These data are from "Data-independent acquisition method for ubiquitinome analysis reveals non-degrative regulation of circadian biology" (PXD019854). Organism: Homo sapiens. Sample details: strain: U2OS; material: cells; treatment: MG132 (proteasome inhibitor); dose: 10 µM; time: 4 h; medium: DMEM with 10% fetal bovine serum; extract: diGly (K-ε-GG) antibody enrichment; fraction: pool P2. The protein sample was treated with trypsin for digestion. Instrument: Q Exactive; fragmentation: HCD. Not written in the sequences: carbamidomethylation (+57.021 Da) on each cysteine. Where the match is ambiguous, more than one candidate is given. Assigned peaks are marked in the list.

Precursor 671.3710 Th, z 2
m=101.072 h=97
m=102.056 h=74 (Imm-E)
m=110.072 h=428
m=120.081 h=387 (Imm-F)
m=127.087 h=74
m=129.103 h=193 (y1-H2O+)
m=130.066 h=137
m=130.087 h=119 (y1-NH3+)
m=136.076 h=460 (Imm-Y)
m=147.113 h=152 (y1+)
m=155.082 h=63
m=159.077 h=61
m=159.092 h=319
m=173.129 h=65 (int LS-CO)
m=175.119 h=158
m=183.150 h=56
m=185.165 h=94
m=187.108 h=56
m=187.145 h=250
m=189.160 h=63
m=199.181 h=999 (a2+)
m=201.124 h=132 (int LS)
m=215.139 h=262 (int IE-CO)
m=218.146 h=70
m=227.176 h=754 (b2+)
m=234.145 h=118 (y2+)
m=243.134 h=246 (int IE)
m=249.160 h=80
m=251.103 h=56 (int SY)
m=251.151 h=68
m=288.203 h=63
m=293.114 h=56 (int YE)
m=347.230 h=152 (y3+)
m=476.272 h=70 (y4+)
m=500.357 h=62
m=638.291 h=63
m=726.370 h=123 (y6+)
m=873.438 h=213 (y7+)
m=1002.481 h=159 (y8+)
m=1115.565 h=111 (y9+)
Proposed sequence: LLIEFSYELSK (99%)
PTMs: none | From protein: Histone acetyltransferase KAT5 (KAT5, Q92993) | Residues: 384-394 | Taxon: Homo sapiens | Residues the ladder does not order: S6-Y7